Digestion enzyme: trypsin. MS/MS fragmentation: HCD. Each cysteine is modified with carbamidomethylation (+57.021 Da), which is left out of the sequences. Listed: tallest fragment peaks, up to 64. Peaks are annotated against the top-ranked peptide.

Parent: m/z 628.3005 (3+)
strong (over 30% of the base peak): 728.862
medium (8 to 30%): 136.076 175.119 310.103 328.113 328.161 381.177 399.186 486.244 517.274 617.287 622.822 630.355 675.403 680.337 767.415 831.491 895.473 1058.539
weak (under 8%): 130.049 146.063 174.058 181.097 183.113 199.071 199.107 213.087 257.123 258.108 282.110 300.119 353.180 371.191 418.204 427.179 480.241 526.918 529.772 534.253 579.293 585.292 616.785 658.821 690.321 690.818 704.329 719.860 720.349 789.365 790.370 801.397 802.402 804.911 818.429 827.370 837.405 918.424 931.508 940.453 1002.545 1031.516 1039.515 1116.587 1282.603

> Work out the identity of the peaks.
136.076	immonium Y
175.119	y1
199.071	b2
213.087	internal-PD
300.119	a3
310.103	b3-H2O
328.113	b3
399.186	a4
418.204	y3
427.179	b4
517.274	y4
529.772	y8++
622.822	y10++
630.355	y5
680.337	y11++
719.860	y12-H2O++
720.349	y12-NH3++
728.862	y12++
767.415	y6
895.473	y7
1058.539	y8

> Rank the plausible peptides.
[Gln->pyro-Glu]-QSEVPDSVYQHLVQDR - very strong, 99%

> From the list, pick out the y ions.
y1, y3, y4, y5, y6, y7, y8, y10, y11 and y12.

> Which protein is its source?
Arginine-glutamic acid dipeptide repeats protein (RERE, Q9P2R6), residues 190 to 205.

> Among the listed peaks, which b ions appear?
b2, b3 and b4.